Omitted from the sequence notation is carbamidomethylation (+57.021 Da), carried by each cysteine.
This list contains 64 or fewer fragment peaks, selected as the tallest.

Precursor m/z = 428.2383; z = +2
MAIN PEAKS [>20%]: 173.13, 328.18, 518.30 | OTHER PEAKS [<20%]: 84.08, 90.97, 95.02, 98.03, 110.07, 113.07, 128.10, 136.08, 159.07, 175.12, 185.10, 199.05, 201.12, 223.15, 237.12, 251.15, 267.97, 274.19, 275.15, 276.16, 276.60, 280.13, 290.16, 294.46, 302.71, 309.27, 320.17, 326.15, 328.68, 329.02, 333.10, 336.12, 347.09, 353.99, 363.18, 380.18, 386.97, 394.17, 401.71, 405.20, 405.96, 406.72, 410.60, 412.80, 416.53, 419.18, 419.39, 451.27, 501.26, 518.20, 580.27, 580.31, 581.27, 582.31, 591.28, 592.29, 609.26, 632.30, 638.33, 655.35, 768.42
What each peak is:
110.07,imm(H)
173.13,a2
175.12,y1
201.12,b2
223.15,int. IH-CO
251.15,int. IH
276.16,y2
320.17,b3-H2O
328.18,y5^2
405.20,y3
451.27,b4
501.26,y4-NH3
518.30,y4
580.31,b5
638.33,y5-NH3
655.35,y5
768.42,y6
Best match: SIHIETR, very high, 99%
Modified residues: none | Mass error: +1.2 ppm | Bond coverage: 6 of 6 | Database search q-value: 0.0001 | Precursor neutral mass: 854.462 Da

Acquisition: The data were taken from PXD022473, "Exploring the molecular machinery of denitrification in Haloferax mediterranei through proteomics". The analysed material came from Haloferax mediterranei ATCC 33500. Conditions of this sample: strain: R-4 (ATCC 33500); material: membrane fraction (detergent micelles); genotype: wild type; treatment: anaerobic with 50 mM nitrate (denitrifying); time: 6 days anaerobic incubation; medium: 20% salt water with 0.5% yeast extract; extract: Triton X-100 solubilised membrane proteins; method: reversed-phase peptide LC, positive ESI QTOF, Auto MS/MS. The enzyme used for digestion was trypsin. Fragment ions were generated by CID.